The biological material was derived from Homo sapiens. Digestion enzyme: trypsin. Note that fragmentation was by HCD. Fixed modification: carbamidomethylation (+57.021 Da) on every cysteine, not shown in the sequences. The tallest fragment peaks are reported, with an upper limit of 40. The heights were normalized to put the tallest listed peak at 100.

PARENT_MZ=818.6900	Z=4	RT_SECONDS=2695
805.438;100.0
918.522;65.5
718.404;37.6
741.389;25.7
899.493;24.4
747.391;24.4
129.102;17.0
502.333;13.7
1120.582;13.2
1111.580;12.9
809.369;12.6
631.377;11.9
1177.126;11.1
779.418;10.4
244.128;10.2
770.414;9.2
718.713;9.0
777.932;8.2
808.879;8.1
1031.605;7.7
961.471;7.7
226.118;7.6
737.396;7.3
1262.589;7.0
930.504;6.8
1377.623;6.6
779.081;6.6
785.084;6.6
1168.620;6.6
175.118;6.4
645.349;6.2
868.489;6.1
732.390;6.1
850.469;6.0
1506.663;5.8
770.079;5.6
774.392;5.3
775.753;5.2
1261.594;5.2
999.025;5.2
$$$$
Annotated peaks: y1 at 175.118, b2-H2O at 226.118, b2 at 244.128, y4 at 502.333, y5 at 631.377, y12++ at 645.349, y6 at 718.404, y14++ at 737.396, b21+++ at 747.391, y15-H2O++ at 777.932, b22+++ at 785.084, y7 at 805.438, b8-H2O at 850.469, b8 at 868.489, b16++ at 899.493, y8 at 918.522, y9 at 1031.605, b21-H2O++ at 1111.580, b21++ at 1120.582, b22-NH3++ at 1168.620, b22++ at 1177.126
Best match: KDPLTNKAPEKPLHEVPSGNSLLSSETILR via the M+1 peak
Confidence: 90%
Modifications: none
Elemental formula: C143H240N40O47
Intensity explained: 70%
Bond coverage: 11 of 29
Protein match: SH3 domain-containing kinase-binding protein 1 (SH3KBP1, Q96B97)
Taxon: Homo sapiens
Neutral mass: 3270.731 Da (M+1 peak)
Order taken from the database: K1-D2, P3-A8, P9-V16, P17-S18, G19-S21, T27-L29